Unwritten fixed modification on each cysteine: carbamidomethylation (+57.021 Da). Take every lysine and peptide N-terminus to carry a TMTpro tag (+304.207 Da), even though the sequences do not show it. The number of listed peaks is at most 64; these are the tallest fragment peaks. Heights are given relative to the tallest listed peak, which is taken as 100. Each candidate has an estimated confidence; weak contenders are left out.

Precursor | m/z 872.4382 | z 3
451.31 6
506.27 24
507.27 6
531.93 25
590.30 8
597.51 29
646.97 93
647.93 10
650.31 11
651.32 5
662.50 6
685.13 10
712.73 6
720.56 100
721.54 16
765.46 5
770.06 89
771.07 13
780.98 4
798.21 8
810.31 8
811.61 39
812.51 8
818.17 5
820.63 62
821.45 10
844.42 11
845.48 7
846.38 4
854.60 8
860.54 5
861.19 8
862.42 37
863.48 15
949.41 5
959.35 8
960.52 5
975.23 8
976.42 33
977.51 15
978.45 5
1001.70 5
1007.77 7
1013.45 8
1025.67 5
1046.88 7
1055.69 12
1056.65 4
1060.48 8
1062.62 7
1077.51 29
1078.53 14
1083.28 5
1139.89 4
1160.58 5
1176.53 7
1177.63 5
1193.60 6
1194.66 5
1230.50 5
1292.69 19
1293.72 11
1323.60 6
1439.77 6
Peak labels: {"y4": 506.27, "y6": 650.31, "y7": 765.46, "y8": 862.42, "y9": 976.42, "y10": 1077.51, "y11": 1176.53, "y12": 1323.60, "y12^2": 662.50, "y18^2": 1013.45, "b3": 590.30, "b6": 949.41, "b7": 1062.62, "b7^2": 531.93, "b8": 1193.60, "b8^2": 597.51, "b9": 1292.69, "b9^2": 646.97, "b10": 1439.77, "b10^2": 720.56, "b11^2": 770.06, "b12^2": 820.63, "b17^2": 1055.69, "y8-H2O": 844.42, "y9-NH3": 959.35, "y10-NH3": 1060.48, "b12-H2O^2": 811.61, "y4 iso1": 507.27, "y6 iso1": 651.32, "y8 iso1": 863.48, "y9-NH3 iso1": 960.52, "y9 iso1": 977.51, "y10 iso1": 1078.53, "y11 iso1": 1177.63, "b8 iso1": 1194.66, "b9 iso1": 1293.72}
Ranking: {"PGMPFDLMVFVTNPDGSPAYR": 0.99}
Mods: only the fixed ones; Monoisotopic mass: 2614.2885 Da; Mass error: +1.6 ppm; Share of listed intensity explained: 80%; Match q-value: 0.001; Protein's organism: Homo sapiens; Observed mass: 2614.293 Da; Stretches of unproven order: P1-M3, P4-D6, G16-S17, P18-R21

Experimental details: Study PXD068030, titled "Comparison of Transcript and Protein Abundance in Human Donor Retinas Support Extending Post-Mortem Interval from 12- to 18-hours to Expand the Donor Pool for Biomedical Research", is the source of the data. This sample is of Homo sapiens origin. Conditions of this sample: material: retina (macular punch inferior to fovea); mixed in multiplex: post-mortem interval 12 h and 18 h, 7 donors; fraction: high pH fraction 33% acetonitrile. Proteins were digested with trypsin. The fragmentation method was CID, and the measurements were made on Orbitrap Eclipse. Fragments were measured at unit resolution, so match them within 0.5 m/z.